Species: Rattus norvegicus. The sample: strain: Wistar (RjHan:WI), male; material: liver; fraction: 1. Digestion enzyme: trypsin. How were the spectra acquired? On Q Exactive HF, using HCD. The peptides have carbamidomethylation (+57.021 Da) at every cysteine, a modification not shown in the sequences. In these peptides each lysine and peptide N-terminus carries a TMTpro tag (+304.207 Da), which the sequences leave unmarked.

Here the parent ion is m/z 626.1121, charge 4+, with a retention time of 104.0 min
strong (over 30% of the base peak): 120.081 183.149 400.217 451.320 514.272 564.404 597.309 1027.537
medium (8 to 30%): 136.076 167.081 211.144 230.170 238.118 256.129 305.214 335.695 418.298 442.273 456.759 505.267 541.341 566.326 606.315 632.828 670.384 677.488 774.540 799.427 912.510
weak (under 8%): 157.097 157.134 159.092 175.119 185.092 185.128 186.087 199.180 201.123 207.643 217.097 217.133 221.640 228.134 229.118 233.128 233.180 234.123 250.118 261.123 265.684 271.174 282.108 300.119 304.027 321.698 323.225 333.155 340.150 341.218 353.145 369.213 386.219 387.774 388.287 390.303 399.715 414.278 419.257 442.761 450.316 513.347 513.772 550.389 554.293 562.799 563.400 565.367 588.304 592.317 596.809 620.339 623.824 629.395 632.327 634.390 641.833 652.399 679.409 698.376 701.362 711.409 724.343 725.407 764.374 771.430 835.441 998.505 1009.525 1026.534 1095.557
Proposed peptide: HVEELDPSALANFPLLK [99%]
Mods: only the fixed ones
Elemental formula: C103[13C]14H187N23[15N]4O32
Monoisotopic mass: 2500.4187 Da
Explained intensity: 79%
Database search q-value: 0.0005
From protein: Glutathione S-transferase alpha-3 (Gsta3, P04904)
Position in protein: 166-182
Organism: Rattus norvegicus
Observed mass: 2500.419 Da
Specificity: one end was not made by the enzyme
Interpreted peaks: 120.081 (immonium F), 157.097 (int PS-CO), 157.134 (int AL-CO), 167.081 (int PS-H2O), 183.149 (int PL-CO), 185.092 (int PS), 185.128 (int AL), 186.087 (int AN), 201.123 (int VE-CO), 211.144 (int PL), 221.640 (b1 2+), 229.118 (int VE), 238.118 (int PSA-H2O), 256.129 (int PSA), 271.174 (b2 2+), 282.108 (int DPS-H2O), 300.119 (int DPS), 305.214 (whole tag), 333.155 (int ANF), 335.695 (b3 2+), 369.213 (int PSAL), 387.774 (y4 2+), 400.217 (b4 2+), 414.278 (a1), 442.273 (b1), 451.320 (y1), 456.759 (b5 2+), 505.267 (b6-H2O 2+), 513.347 (a2), 514.272 (b6 2+), 541.341 (b2), 554.293 (int PSALAN), 562.799 (b7 2+), 564.404 (y2), 597.309 (b8-H2O 2+), 606.315 (b8 2+), 632.828 (b9-H2O 2+), 641.833 (b9 2+), 670.384 (b3), 677.488 (y3), 698.376 (b10 2+), 771.430 (a4), 774.540 (y4), 799.427 (b4), 912.510 (b5), 1009.525 (b6-H2O), 1027.537 (b6)